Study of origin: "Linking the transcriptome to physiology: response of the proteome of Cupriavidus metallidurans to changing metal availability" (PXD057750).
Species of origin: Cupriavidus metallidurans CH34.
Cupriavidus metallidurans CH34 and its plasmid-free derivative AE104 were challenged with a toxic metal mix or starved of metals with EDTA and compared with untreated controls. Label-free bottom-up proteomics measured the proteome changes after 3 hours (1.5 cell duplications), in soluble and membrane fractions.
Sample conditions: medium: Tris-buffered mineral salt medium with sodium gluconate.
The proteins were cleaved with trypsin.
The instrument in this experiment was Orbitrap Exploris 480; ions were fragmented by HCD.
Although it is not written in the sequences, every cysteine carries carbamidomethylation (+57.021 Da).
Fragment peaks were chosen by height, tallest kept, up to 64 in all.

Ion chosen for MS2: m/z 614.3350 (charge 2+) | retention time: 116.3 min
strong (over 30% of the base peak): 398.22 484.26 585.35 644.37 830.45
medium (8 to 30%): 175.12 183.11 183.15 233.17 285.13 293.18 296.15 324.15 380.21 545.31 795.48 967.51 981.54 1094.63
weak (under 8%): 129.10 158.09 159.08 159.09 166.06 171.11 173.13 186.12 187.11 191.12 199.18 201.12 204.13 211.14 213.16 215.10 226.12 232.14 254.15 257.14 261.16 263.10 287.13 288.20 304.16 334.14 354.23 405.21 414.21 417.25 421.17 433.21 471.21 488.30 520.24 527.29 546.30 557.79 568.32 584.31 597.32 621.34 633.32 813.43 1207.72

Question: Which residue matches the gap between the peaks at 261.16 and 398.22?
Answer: Delta = 137.06; match: histidine (H) (residue mass 137.06).

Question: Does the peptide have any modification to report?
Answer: No.

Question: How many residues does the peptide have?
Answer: Its length is 9 residues.

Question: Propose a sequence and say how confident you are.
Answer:
  LFHWVQLER	secure

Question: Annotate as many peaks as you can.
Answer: 158.09 is y1-NH3, 159.09 is imm. W, 175.12 is y1, 233.17 is a2, 257.14 is internal FH-CO, 261.16 is b2, 285.13 is internal FH, 287.13 is y2-NH3, 296.15 is internal HW-CO, 304.16 is y2, 324.15 is internal HW, 380.21 is b3-H2O, 398.22 is b3, 414.21 is internal WVQ, 417.25 is y3, 471.21 is internal FHW, 484.26 is y7++, 527.29 is y4-H2O, 545.31 is y4, 557.79 is y8++, 584.31 is b4, 644.37 is y5, 813.43 is y6-NH3, 830.45 is y6, 967.51 is y7